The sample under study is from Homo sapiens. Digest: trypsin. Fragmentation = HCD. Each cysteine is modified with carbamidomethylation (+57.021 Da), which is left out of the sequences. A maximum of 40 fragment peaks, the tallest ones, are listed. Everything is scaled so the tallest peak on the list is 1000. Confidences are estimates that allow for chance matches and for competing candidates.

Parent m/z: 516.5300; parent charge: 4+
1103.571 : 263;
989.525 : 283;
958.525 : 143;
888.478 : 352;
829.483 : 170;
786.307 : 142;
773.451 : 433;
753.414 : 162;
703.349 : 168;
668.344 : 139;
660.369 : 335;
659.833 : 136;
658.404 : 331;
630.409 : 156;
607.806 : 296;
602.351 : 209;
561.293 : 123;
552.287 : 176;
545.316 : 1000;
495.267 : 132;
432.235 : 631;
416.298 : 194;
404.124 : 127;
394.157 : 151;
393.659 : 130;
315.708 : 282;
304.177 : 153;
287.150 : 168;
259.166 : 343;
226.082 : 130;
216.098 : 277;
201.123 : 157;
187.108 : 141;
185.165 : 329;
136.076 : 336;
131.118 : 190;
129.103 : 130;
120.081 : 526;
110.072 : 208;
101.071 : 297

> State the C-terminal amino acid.
Lysine, K.

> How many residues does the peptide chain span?
Its length is 17 residues.

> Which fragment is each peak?
y_3 +LRK at 416.298, y_5 +DE at 660.369, y_6 +L at 773.451, y_7 +D at 888.478, y_8 +T at 989.525, y_8++ at 495.267, y_9 +N at 1103.571, y_9++ at 552.287, y_11++ +SQ at 659.833, y_12++ +S at 703.349, b_2 +FR at 304.177, b_3 +Q at 432.235, b_4 +L at 545.316, b_5 +L at 658.404, y_1-H2O at 129.103, y_10-NH3++ at 607.806, b_2-NH3 at 287.150, a_5 at 630.409, int LS at 201.123, int SQ at 216.098, immonium Q at 101.071, immonium F at 120.081

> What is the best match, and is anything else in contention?
FRQLLSSQNTDLDELRK (99%)